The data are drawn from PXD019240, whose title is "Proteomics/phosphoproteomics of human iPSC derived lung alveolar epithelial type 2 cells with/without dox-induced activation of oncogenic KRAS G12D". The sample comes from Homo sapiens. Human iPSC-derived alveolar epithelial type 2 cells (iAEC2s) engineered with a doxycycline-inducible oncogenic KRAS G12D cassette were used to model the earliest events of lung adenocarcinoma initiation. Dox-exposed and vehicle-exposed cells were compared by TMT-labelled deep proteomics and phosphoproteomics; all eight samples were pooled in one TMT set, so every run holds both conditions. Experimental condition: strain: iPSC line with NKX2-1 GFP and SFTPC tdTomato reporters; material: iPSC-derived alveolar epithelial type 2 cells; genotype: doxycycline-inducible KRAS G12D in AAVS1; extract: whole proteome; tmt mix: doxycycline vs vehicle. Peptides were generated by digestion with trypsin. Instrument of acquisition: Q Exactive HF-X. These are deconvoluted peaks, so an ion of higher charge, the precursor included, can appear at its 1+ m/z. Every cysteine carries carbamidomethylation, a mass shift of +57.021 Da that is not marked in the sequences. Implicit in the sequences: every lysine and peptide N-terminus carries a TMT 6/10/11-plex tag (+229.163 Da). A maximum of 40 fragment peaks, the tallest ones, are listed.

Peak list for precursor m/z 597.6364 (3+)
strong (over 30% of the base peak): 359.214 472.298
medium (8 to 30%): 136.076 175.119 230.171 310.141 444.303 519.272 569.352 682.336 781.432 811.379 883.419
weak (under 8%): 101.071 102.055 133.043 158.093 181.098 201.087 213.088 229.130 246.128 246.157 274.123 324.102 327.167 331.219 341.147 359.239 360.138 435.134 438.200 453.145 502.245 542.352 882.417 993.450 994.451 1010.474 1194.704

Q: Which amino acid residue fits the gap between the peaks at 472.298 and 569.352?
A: A difference of 97.054 is observed; it matches proline (P), residue mass 97.053.

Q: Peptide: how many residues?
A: Peptide length = 13 residues.

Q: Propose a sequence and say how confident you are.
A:
#1 ELPPDQAEYCIAR (0.99)

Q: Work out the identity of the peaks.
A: 472.298 b2; 359.214 b1; 569.352 b3; 682.336 y5; 811.379 y6; 781.432 b5; 175.119 y1; 230.171 whole tag; 444.303 a2; 136.076 Y immonium; 519.272 y4; 310.141 internal-PPD; 101.071 Q immonium; 331.219 a1; 246.157 y2; 359.239 y3; 882.417 y7; 324.102 internal-YC; 133.043 C(cam) immonium; 246.128 internal-CI-CO; 438.200 internal-PPDQ; 341.147 internal-PDQ; 102.055 E immonium; 435.134 internal-EYC-H2O; 453.145 internal-EYC; 1010.474 y8; 229.130 y2-NH3; 993.450 y8-NH3; 274.123 internal-CI; 201.087 internal-AE; 158.093 y1-NH3; 502.245 y4-NH3; 213.088 internal-PD

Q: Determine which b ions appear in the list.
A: b1, b2, b3 and b5.

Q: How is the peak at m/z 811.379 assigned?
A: m/z 811.379 represents y6, namely the last 6 residues (EYCIAR), charge 1+.

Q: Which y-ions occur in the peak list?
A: y1, y2, y3, y4, y5, y6, y7 and y8.